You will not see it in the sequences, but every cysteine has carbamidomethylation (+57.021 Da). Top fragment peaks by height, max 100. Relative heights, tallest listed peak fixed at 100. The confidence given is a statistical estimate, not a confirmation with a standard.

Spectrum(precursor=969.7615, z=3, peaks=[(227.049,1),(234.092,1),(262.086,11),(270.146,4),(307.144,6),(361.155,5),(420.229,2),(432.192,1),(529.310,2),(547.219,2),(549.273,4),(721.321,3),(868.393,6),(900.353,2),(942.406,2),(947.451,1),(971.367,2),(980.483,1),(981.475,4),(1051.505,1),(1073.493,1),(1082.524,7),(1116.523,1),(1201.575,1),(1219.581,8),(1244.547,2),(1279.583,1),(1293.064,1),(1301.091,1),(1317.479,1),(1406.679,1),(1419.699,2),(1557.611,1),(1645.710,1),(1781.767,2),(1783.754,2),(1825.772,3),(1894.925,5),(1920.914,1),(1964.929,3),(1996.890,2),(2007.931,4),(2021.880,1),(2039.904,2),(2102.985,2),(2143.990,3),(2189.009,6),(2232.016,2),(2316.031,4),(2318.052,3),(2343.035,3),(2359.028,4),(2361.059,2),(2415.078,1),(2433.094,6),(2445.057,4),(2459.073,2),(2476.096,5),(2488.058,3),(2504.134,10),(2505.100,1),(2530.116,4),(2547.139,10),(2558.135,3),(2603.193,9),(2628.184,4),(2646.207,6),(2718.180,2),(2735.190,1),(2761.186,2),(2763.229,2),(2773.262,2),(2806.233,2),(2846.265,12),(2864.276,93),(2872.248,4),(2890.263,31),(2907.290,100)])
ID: TCVADESHAGCEK(carb)SLHTLFGDELCK - 80%
Observed mass: 2906.263 Da
Annotation:
307.144: y2
420.229: y3
549.273: y4
721.321: y6
868.393: y7
981.475: y8
1082.524: y9
1219.581: y10
1419.699: y12
2007.931: y17
2232.016: y19
1116.523: y19²⁺
2361.059: y20
2476.096: y21
2547.139: y22
2646.207: y23
2806.233: y24
262.086: b2
361.155: b3
432.192: b4
547.219: b5
900.353: b8
1317.479: b12
1825.772: b16
2039.904: b18
2359.028: b21
2488.058: b22
2761.186: b24
1201.575: y10-H2O
2459.073: y21-NH3
2530.116: y22-NH3
2628.184: y23-H2O
1557.611: b14-H2O
2021.880: b18-H2O
234.092: a2
2907.290: parent

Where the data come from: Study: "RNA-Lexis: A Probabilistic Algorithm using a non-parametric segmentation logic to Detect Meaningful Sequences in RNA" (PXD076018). The biological source of the sample is Homo sapiens. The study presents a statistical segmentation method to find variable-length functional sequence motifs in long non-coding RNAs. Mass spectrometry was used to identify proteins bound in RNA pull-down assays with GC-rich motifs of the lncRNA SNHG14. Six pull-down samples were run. The protease here was trypsin. The experiment used Orbitrap Exploris 480 as its mass spectrometer. The peak lists were processed by MaxQuant, which moves fragments of known charge to their 1+ m/z.